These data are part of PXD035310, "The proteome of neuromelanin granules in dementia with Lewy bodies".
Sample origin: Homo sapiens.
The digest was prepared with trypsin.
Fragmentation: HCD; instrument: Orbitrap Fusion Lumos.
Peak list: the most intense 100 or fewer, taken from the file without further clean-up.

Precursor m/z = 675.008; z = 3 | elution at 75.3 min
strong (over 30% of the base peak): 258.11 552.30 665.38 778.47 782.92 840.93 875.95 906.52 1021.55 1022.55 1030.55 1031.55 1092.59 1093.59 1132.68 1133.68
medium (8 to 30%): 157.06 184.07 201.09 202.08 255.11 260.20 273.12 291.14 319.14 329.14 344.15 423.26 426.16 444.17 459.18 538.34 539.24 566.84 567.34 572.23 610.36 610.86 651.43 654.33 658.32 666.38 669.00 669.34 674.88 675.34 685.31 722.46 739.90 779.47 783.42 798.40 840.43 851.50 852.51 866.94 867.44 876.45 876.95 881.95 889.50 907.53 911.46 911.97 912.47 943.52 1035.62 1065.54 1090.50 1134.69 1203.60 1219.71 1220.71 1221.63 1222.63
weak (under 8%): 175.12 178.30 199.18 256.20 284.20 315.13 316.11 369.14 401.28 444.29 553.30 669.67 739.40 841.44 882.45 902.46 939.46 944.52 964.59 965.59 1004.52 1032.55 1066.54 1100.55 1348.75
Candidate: (+57.02)-GSAADSEESPAIEAIHLLR, favoured
Measured neutral mass: 2022.002 Da
Fragment annotation: 175.12 = y1; 401.28 = y3; 538.34 = y4; 651.43 = y5; 722.46 = y6; 851.50 = y7; 964.59 = y8; 1035.62 = y9; 1132.68 = y10; 566.84 = y10++; 1219.71 = y11; 610.36 = y11++; 1348.75 = y12; 739.40 = y13++; 782.92 = y14++; 840.43 = y15++; 875.95 = y16++; 911.46 = y17++; 202.08 = b2; 273.12 = b3; 344.15 = b4; 459.18 = b5; 866.94 = y16-H2O++; 867.44 = y16-NH3++; 902.46 = y17-H2O++; 184.07 = b2-H2O; 255.11 = b3-H2O; 669.00 = parent-H2O+++; 258.11 = int(AAD); 567.34 = y10++ iso1; 610.86 = y11++ iso1; 669.34 = parent-H2O+++ iso1; 669.67 = parent-H2O+++ iso2; 739.90 = y13++ iso1; 783.42 = y14++ iso1; 840.93 = y15++ iso1; 841.44 = y15++ iso2; 852.51 = y7 iso1; 876.45 = y16++ iso1; 876.95 = y16++ iso2; 911.97 = y17++ iso1; 912.47 = y17++ iso2; 965.59 = y8 iso1; 1133.68 = y10 iso1; 1134.69 = y10 iso2; 1220.71 = y11 iso1